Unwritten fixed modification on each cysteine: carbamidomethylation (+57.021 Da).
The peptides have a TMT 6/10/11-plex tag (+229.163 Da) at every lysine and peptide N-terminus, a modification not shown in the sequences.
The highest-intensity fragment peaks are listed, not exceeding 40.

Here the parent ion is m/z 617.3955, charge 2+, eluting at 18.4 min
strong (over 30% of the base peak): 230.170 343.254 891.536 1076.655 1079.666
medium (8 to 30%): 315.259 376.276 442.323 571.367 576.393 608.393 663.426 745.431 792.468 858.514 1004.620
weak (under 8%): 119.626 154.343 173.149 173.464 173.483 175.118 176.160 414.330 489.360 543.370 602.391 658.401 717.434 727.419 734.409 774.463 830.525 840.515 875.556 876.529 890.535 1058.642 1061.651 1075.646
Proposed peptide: IVESSLK
Conf.: confident, 99%
PTMs: only the fixed ones | Elemental formula: C50[13C]8H102N10[15N]2O16 | Calculated mass: 1232.7746 Da | Precursor mass error: +1.5 ppm | Protein: Large ribosomal subunit protein uL5c (rpl5, Q8HTL1) | Taxon: Chlamydomonas reinhardtii | Order not shown by the fragments: none
Ions assigned: {"230.170": "tag ion", "315.259": "a1", "343.254": "b1", "376.276": "y1", "414.330": "a2", "442.323": "b2", "489.360": "y2", "543.370": "a3", "571.367": "b3", "576.393": "y3", "608.393": "precursor-H2O++", "658.401": "b4", "663.426": "y4", "717.434": "a5", "727.419": "b5-H2O", "745.431": "b5", "774.463": "y5-H2O", "792.468": "y5", "830.525": "a6", "858.514": "b6", "891.536": "y6"}

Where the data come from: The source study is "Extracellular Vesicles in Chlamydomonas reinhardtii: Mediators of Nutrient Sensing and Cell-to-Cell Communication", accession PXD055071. The sample was obtained from Chlamydomonas reinhardtii. Conditions of this sample: material: extracellular vesicles from culture medium. Enzyme: trypsin. Instrument used: Orbitrap Fusion. Fragmentation used: HCD.